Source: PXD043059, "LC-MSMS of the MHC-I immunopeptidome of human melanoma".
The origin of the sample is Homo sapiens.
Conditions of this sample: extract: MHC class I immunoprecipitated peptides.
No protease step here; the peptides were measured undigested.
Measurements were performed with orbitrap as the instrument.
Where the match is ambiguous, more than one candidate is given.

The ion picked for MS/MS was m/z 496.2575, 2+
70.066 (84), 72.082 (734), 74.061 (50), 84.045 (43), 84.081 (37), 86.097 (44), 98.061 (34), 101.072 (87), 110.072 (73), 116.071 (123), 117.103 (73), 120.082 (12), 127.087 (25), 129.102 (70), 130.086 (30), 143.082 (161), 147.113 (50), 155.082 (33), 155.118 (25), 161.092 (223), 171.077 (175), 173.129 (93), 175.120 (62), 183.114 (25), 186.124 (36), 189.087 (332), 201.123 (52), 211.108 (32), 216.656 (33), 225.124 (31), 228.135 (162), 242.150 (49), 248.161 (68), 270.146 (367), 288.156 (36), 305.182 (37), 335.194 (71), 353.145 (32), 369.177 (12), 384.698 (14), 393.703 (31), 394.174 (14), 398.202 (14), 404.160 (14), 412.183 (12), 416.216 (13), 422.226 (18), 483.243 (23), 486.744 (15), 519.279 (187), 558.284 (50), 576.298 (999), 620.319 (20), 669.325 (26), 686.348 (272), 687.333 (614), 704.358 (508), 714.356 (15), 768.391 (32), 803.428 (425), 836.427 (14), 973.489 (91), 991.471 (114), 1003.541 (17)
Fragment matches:
y1 +K	147.113
y2 +T	248.161
y3 +S	335.194
y4 +S	422.226
y5 +P	519.279
y6 +G	576.298
y7 +Q	704.358
y8 +V	803.428
b2 +ST	189.087
b3 +V	288.156
b4 +Q	416.216
y1-H2O	129.102
y1-NH3	130.086
y6-H2O	558.284
y7-H2O	686.348
y7-NH3	687.333
y8-NH3²⁺	393.703
b2-H2O	171.077
b3-H2O	270.146
b4-H2O	398.202
a2	161.092
internal GP-CO	127.087
internal GP	155.082
internal TV-CO	173.129
internal TV-H2O	183.114
internal TV	201.123
internal VQ	228.135
imm. P	70.066
imm. V	72.082
imm. T	74.061
imm. Q-NH3	84.045
imm. K-NH3	84.081
imm. Q	101.072
What it could be:
- STVQGPSSTK	99%
Modified residues: none
Molecular formula: C40H70N12O17
Calculated monoisotopic mass: 990.4982 Da
Error: +2.3 ppm
Matched intensity: 82%
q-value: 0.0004
Observed mass: 990.500 Da
Stretches of unproven order: S1-T2